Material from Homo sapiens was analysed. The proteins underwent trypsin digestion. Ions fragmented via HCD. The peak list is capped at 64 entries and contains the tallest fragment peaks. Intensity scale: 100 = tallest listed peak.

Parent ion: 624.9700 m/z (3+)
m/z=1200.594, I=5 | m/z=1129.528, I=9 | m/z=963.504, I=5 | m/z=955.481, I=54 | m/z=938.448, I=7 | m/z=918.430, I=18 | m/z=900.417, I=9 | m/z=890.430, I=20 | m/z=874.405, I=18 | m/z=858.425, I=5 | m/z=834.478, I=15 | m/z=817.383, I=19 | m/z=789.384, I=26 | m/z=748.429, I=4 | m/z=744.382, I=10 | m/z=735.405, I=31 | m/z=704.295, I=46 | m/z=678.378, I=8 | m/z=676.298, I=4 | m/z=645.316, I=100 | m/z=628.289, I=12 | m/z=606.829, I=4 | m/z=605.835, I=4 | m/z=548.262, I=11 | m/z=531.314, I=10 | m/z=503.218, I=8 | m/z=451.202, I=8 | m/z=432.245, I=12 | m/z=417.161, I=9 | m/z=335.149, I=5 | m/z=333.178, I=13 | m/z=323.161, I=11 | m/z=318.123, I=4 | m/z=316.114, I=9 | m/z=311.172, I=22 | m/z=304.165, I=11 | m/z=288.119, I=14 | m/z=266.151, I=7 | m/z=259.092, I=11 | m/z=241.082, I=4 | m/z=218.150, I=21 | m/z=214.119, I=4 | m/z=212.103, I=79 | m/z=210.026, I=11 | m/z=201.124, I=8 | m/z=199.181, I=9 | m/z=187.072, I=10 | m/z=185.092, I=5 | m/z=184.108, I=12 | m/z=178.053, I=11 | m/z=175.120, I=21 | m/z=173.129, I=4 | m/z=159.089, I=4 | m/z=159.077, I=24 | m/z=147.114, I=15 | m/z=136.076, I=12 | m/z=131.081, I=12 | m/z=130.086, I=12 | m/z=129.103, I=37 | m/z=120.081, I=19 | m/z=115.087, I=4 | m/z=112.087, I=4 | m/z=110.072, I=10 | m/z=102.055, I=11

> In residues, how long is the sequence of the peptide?
15 amino acid residues.

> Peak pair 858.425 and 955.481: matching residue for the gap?
The spacing comes out at 97.056. That corresponds to proline (P), residue mass 97.053.

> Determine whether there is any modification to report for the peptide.
Yes, report carbamidomethylation on C3 and carbamidomethylation on C14.

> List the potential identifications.
RWC(+57.02)SNLTPNVPNVC(+57.02)R
Conf.: 0.99

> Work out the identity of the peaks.
y1: 175.12
y2: 335.15
y4: 548.26
y5: 645.32
y5 2+: 323.16
y6: 744.38
y7: 858.43
y8: 955.48
b3: 503.22
b5: 704.30
b6: 817.38
b7: 918.43
b9: 1129.53
y2-NH3: 318.12
y5-NH3: 628.29
y8-NH3: 938.45
b7-H2O: 900.42
b7-NH3 2+: 451.20
a5: 676.30
a6: 789.38
a7: 890.43
int PNV: 311.17
imm. R-NH3: 112.09
imm. W: 159.09

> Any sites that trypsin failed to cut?
Missed sites: 1, after R1.

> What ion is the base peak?
The m/z 645.316 peak is y5, meaning the last 5 residues (PNVCR), charge 1+.